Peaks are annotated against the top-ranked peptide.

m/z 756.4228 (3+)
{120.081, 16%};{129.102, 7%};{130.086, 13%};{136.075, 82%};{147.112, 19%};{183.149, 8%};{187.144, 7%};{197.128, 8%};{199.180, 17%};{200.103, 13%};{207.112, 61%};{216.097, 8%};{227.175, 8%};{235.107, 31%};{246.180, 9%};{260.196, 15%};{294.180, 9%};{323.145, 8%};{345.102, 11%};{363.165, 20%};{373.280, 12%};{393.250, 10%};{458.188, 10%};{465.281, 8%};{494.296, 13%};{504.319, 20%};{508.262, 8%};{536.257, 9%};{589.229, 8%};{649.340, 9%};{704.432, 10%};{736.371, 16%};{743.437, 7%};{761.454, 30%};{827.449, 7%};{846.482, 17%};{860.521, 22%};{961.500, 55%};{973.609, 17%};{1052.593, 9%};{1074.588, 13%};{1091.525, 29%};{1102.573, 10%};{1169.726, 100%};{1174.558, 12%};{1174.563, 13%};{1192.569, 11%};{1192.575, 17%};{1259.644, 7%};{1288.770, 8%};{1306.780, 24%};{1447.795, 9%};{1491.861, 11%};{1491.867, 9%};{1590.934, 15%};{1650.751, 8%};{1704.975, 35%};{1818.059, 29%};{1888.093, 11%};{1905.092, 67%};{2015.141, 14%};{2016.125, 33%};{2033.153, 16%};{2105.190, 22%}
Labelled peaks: 147.112 [y1] | 246.180 [y2] | 393.250 [y3] | 197.128 [y3 2+] | 494.296 [y4] | 704.432 [y6] | 761.454 [y7] | 860.521 [y8] | 973.609 [y9] | 1169.726 [y11] | 1306.780 [y12] | 1491.867 [y14] | 1590.934 [y15] | 1704.975 [y16] | 1818.059 [y17] | 1905.092 [y18] | 2033.153 [y19] | 1052.593 [y20 2+] | 235.107 [b2] | 363.165 [b3] | 129.102 [y1-H2O] | 130.086 [y1-NH3] | 743.437 [y7-H2O] | 1288.770 [y12-H2O] | 2015.141 [y19-H2O] | 2016.125 [y19-NH3] | 207.112 [a2] | 200.103 [int. AQ] | 216.097 [int. QS] | 323.145 [int. NAH] | 120.081 [immonium F] | 136.075 [immonium Y]
Putative peptide: YAQSLNVNAHPVIVGPITFVK
Match probability: 0.99
Mods: none
Theoretical neutral mass: 2266.2474 Da
Cleavages seen: 17 of 20
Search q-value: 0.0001

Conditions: The sample was taken from Staphylococcus aureus. Insoluble protein fraction digested with trypsin by microwave-assisted digestion (60°C, 30 min), dried, dissolved in 0.1% formic acid; nanoAcquity UPLC coupled to Q Exactive, HCD fragmentation. Conditions of this sample: extract: insoluble protein fraction, trypsin digest. Proteins were cut into peptides with trypsin. Acquisition instrument: Q Exactive.